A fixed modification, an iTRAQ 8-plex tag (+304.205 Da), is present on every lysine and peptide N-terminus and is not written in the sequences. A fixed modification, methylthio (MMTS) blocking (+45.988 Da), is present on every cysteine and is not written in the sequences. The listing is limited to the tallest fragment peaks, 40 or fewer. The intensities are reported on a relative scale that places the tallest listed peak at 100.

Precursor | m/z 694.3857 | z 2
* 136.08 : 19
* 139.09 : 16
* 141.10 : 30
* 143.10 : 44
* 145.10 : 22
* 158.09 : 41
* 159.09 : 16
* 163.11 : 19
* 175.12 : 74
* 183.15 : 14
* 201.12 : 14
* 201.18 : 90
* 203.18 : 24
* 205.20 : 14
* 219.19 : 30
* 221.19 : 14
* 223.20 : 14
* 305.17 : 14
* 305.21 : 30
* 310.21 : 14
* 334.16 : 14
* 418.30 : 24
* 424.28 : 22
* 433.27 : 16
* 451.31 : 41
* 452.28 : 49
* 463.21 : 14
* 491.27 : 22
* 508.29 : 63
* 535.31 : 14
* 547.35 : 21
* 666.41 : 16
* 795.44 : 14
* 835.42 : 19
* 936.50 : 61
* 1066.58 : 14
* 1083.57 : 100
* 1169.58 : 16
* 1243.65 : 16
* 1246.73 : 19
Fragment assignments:
* 175.12 = y1
* 936.50 = y8
* 452.28 = b1
* 795.44 = b4
* 1066.58 = b7
* 158.09 = y1-NH3
* 305.17 = y2-NH3
* 424.28 = a1
* 305.21 = intact tag
Proposed peptide: FTQNLSAFR
Estimated probability: 98%
Could also be: none
Elemental formula: C56[13C]7H98N17[15N]O17
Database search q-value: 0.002
From protein: Exportin-7 (XPO7, Q9UIA9)
Position in protein: 1058-1066
Protein's organism: Homo sapiens
Measured neutral mass: 1386.757 Da
Order taken from the database: T2-N4, L5-A7

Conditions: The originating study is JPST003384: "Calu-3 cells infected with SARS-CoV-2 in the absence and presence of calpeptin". Derived from Homo sapiens. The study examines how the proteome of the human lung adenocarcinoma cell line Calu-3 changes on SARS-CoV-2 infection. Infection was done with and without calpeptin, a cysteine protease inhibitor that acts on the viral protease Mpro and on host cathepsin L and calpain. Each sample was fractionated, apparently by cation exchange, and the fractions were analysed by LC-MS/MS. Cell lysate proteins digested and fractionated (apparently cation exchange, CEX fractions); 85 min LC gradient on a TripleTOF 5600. The sample: strain: Calu-3; material: cells. Protease for the digest: trypsin. Data were collected on TripleTOF 5600.